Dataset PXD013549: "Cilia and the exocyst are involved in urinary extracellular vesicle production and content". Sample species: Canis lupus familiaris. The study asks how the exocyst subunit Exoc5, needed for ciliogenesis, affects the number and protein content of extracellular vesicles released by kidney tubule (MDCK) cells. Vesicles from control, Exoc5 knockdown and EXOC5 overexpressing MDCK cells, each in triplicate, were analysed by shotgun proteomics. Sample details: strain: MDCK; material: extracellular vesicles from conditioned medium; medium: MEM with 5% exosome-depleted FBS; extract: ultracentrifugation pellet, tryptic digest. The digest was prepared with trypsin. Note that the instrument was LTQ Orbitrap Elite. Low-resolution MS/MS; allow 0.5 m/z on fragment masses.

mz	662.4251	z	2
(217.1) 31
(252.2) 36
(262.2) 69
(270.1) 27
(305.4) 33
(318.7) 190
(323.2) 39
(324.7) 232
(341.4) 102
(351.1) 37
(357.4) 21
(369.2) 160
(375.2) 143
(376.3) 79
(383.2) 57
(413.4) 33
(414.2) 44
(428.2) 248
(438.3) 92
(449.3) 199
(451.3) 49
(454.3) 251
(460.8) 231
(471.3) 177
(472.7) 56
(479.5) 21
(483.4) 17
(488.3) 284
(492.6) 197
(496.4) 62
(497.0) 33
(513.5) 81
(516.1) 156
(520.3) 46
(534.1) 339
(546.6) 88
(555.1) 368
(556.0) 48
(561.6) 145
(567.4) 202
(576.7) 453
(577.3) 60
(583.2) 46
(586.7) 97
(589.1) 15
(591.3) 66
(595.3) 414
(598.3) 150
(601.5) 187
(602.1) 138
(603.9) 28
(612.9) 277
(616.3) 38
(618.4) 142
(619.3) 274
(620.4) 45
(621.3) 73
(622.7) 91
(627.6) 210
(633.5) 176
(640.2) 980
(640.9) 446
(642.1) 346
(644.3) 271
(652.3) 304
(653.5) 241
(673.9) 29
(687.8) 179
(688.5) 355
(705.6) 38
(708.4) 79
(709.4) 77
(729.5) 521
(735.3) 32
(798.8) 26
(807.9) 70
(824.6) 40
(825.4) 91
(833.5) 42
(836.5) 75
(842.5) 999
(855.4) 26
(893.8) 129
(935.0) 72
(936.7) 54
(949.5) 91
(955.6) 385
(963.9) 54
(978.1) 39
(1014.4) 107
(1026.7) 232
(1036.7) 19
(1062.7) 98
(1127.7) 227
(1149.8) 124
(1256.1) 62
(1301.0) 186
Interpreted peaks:
y2	262.2
b4	369.2
y3	375.2
a5	454.3
y4-17	471.3
y4	488.3
a6	567.4
b6-18	577.3
b6	595.3
y5	601.5
y11^2	612.9
b7-18	705.6
y6	729.5
y7-18	824.6
b8	836.5
y7	842.5
b9	949.5
y8	955.6
y9	1026.7
b10	1062.7
y10	1127.7
b11	1149.8
Match: VPTALLQLLLSR (prob. 99%)
Mass error: +5.3 ppm
Share of listed intensity explained: 34%
Bond coverage: 11 of 11
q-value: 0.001
Stretches of unproven order: none